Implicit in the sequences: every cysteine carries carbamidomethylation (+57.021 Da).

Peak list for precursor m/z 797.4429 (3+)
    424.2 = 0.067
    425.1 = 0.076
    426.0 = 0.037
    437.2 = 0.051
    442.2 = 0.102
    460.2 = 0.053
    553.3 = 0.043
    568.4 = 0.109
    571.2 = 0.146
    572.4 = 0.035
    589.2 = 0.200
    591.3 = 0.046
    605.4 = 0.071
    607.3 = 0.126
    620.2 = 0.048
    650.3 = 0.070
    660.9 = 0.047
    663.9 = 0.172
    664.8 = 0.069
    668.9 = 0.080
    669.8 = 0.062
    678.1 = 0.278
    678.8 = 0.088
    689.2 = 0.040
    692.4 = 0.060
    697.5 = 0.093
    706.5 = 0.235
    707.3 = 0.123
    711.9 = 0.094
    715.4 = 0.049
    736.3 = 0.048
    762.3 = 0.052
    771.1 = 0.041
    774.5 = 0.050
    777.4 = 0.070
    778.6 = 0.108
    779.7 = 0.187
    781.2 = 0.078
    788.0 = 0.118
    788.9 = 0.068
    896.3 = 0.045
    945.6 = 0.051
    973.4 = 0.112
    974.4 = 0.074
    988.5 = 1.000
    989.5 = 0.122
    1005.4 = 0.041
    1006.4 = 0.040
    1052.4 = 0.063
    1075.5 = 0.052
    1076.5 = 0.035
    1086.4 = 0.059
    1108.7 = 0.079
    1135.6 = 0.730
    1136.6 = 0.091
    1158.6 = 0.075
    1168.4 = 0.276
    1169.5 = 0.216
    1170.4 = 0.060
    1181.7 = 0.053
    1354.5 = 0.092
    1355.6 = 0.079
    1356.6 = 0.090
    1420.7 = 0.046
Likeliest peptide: RPAEVSAAEGAGLPIAAGTALQALR (0.90)
PTMs: none
Precursor error: -0.4 ppm
Measured neutral mass: 2389.307 Da
Order not fixed by the main ion series: R1-V5, S6-G10, A11-L13, P14-R25
Fragment ions: 711.9 -> y15(2+) | 605.4 -> b13(2+) | 1181.7 -> y12 | 437.2 -> b4-NH3 | 591.3 -> y12(2+) | 553.3 -> b5

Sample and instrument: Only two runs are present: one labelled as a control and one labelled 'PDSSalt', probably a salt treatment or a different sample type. Digestion: trypsin. Fragmentation | CID. Low-resolution MS/MS; allow 0.5 m/z on fragment masses.